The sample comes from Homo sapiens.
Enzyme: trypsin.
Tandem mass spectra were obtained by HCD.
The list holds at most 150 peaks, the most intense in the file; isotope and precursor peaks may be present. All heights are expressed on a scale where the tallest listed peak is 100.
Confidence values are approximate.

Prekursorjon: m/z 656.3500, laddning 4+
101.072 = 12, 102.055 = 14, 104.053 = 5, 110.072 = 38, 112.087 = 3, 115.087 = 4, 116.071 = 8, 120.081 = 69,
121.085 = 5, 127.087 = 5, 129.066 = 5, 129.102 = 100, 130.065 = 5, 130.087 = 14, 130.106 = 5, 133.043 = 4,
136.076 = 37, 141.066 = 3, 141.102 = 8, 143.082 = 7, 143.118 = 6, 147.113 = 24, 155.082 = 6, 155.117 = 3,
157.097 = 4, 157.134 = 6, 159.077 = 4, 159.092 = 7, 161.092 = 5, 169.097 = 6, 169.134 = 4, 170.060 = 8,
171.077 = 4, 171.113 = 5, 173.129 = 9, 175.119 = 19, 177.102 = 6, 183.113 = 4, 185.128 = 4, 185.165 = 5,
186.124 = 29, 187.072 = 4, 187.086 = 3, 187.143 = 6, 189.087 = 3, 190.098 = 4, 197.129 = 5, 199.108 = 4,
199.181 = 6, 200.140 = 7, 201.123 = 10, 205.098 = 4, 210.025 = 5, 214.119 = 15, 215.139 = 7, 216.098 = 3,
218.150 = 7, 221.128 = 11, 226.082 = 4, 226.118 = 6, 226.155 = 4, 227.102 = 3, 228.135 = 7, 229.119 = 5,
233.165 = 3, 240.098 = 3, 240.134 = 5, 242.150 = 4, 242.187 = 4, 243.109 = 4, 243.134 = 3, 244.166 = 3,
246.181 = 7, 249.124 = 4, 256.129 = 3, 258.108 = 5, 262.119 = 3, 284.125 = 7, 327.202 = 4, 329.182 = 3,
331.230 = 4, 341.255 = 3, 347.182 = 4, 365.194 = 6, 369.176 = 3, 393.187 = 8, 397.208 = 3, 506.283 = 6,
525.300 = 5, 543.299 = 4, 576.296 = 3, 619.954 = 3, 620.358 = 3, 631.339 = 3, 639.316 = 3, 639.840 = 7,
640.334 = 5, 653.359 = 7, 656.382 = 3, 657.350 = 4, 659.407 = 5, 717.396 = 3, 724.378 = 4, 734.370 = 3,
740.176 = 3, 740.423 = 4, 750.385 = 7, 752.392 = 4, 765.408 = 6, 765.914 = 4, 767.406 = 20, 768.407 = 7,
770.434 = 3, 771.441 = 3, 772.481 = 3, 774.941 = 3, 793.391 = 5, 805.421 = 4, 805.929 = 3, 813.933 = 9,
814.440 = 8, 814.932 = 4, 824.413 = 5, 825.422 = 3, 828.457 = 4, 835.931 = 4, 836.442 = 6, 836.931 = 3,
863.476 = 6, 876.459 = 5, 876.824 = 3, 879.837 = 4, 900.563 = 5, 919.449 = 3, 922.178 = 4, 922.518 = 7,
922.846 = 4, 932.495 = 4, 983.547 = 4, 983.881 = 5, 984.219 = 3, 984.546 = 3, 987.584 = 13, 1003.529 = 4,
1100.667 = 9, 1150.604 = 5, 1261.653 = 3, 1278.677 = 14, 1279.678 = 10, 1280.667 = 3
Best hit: KPADLQNLAPGTHPPFITFNSEVK isolated at M+1 - 0.90
Modified residues: none | Bonds covered: 10 of 23 | Source protein: Chloride intracellular channel protein 4 (CLIC4, Q9Y696) | Protein's organism: Homo sapiens | Precursor neutral mass: 2621.371 Da (M+1 peak) | Stretches of unproven order: K1-P2, A3-L5, L8-A9, P10-H13, P14-I17, T18-F19, N20-E22
Interpreted peaks: Q immonium (101.072); E immonium (102.055); H immonium (110.072); F immonium (120.081); F immonium isotope (121.085); y1-18 (129.102); y1-17 (130.087); y1-18 isotope (130.106); y1 (147.113); internal-APG (226.118); b2 (226.155); y2 (246.181); internal-PGT (256.129); internal-PAD (284.125); internal-PGTH (393.187); internal-PADL (397.208); b5 (525.300); y5 (576.296); y11^2+ (639.840); b6 (653.359); b7-17 (750.385); b7 (767.406); b7 isotope (768.407); y7 (824.413); y7 isotope (825.422); y15^2+ (835.931); y11-17 (1261.653); y11 (1278.677); y11 isotope (1279.678)